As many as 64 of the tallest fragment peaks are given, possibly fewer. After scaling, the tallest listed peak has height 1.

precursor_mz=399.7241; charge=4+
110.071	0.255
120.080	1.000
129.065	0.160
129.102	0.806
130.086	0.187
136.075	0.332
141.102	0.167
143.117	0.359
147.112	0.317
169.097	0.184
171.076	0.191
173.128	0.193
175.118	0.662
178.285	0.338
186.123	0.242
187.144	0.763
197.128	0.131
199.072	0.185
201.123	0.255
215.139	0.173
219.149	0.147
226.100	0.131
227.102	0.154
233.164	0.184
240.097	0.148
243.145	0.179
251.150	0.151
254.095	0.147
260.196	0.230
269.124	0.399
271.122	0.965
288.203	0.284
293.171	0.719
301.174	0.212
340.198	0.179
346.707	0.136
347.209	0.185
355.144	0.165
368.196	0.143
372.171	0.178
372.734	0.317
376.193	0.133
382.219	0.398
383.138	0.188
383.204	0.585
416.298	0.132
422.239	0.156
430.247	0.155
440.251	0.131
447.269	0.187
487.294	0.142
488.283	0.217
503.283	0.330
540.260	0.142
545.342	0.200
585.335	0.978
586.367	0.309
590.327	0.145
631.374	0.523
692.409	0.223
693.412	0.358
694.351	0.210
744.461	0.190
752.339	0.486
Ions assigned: y1 +K 147.112; y2 +L 260.196; y4 +NE 503.283; y5 +K 631.374; y6 +L 744.461; y6^2 372.734; y7^2 +D 430.247; y1-18 129.102; y1-17 130.086; a2 143.117; imm. H 110.071
First choice: GIHQSTIDLKNELK 0.90
Precursor mass error: -0.4 ppm; Matched intensity: 20%; Cleavages seen: 6 of 13; Observed mass: 1594.867 Da; Order not fixed by the main ion series: G1-I7, N11-E12

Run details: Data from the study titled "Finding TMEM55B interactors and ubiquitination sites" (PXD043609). Source species: Homo sapiens. Sample details: strain: U2OS; material: cells; genotype: overexpression of TMEM55B-GFP; extract: GFP immunoprecipitation, gel bands. Digestion of the proteins employed trypsin. Acquisition: HCD on Orbitrap Fusion Lumos.